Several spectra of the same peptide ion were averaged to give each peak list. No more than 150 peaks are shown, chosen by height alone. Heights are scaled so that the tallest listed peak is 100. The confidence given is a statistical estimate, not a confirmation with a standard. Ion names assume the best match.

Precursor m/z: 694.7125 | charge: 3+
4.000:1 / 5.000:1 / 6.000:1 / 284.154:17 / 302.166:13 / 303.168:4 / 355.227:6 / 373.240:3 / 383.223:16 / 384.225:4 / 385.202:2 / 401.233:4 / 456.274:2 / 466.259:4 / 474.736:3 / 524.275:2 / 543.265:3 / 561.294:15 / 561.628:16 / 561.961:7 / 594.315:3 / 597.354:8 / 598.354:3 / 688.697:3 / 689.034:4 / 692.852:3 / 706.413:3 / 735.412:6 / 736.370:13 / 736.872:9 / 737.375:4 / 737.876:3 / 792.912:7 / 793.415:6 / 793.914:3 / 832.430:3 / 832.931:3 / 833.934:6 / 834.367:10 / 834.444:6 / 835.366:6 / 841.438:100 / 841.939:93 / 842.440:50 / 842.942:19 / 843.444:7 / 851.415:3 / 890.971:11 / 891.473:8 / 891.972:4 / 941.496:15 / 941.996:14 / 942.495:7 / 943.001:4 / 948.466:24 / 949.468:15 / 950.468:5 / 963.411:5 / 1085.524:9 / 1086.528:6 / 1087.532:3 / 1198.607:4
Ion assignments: 284.154 is b3-H2O; 302.166 is b3; 303.168 is b3 isotope; 373.240 is a4; 383.223 is b4-H2O; 384.225 is b4-H2O isotope; 385.202 is internal PISS; 401.233 is b4; 474.736 is y8++; 543.265 is y9++; 594.315 is y16+++; 597.354 is internal PISSVI; 598.354 is internal PISSVI isotope; 688.697 is prec-H2O+++; 689.034 is prec-NH3+++; 692.852 is y12++; 736.370 is y13++; 736.872 is y13++ isotope; 737.375 is y13++ 2nd isotope; 737.876 is y13++ 3rd isotope; 792.912 is y14++; 793.415 is y14++ isotope; 793.914 is y14++ 2nd isotope; 832.430 is y15-H2O++; 832.931 is y15-NH3++; 841.438 is y15++; 841.939 is y15++ isotope; 842.440 is y15++ 2nd isotope; 842.942 is y15++ 3rd isotope; 851.415 is y7; 890.971 is y16++; 891.473 is y16++ isotope; 891.972 is y16++ 2nd isotope; 941.496 is y17++; 941.996 is y17++ isotope; 942.495 is y17++ 2nd isotope; 943.001 is y17++ 3rd isotope; 948.466 is y8; 949.468 is y8 isotope; 950.468 is y8 2nd isotope; 1085.524 is y9; 1086.528 is y9 isotope; 1087.532 is y9 2nd isotope; 1198.607 is y10
Rank 1: SLTVPISSVIHPGYEEVVR, high, 99%
Modified residues: none
Elemental formula: C94H152N24O29
Matched intensity: 84%
Residues whose order the peaks leave open: S1-L2, S8-V9, G13-R19

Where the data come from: Material from Zea mays was analysed. Fragmentation = CID.